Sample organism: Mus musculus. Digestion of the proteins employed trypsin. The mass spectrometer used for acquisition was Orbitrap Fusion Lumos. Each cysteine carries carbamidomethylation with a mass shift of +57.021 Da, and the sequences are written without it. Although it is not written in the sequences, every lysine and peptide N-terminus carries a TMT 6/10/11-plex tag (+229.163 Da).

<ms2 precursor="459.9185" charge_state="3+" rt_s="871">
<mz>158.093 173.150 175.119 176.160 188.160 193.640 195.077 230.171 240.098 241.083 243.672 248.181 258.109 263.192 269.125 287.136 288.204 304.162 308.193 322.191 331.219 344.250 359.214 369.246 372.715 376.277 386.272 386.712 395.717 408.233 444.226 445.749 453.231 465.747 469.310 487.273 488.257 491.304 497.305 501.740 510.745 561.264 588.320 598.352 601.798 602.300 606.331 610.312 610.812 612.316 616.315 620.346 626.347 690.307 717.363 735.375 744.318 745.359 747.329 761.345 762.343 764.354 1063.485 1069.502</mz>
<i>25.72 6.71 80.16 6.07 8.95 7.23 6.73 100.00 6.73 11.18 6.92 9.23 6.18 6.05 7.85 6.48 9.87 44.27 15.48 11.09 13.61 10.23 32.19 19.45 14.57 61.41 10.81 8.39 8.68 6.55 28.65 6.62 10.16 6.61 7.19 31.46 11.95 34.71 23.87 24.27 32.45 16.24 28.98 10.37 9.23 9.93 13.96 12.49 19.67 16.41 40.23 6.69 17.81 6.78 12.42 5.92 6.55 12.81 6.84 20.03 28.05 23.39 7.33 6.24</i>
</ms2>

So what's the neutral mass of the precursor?
Computed: 1376.734 Da. Method: (m/z − 1.00728) × 3.

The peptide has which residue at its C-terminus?
Lysine (K)

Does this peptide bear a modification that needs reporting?
Nope.

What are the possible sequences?
  EENREDK 99%

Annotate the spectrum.
230.171,intact tag
331.219,a1
359.214,b1
376.277,y1
444.226,b5++
445.749,y5++
488.257,b2
491.304,y2
501.740,b6++
602.300,b3
620.346,y3

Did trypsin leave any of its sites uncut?
Total missed: 1 (after R4).

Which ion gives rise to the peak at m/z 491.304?
Peak m/z 491.304 -> y2: the last 2 residues (DK), charge 1+.